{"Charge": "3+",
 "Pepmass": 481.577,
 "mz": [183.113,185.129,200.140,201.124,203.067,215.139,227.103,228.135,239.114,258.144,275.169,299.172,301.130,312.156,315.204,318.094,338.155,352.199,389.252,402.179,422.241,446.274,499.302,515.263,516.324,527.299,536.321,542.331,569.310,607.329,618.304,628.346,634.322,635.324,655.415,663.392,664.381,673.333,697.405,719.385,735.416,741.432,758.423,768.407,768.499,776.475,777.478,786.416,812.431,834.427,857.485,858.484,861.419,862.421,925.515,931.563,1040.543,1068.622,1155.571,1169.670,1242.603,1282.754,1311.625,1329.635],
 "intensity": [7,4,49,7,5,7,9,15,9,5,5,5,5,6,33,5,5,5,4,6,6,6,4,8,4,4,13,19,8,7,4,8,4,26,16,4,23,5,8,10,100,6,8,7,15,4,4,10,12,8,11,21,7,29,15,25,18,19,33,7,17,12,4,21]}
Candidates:
1. ISSN[Deamidated]DLDKFFQK	0.98
Modifications: deamidation on N4; Elemental formula: C65H99N15O22; Cleavages seen: 10 of 11; Measured neutral mass: 1441.709 Da; Order not shown by the fragments: Q11-K12
Fragment annotation: 183.113 -> b2-18; 201.124 -> b2; 258.144 -> y2-17; 275.169 -> y2; 318.094 -> int. SN[Deamidated]D; 422.241 -> y3; 569.310 -> y4; 697.405 -> y5; 812.431 -> y6; 925.515 -> y7; 1040.543 -> y8; 1155.571 -> y9; 1242.603 -> y10; 1311.625 -> y11-18; 1329.635 -> y11

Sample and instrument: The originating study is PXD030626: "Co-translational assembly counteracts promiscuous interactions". Sampled organism(s): Saccharomyces cerevisiae. Sample details: material: affinity pull-down eluate. Protease used: trypsin. Which instrument? Orbitrap Fusion Lumos. The peak lists were processed by MaxQuant, which moves fragments of known charge to their 1+ m/z.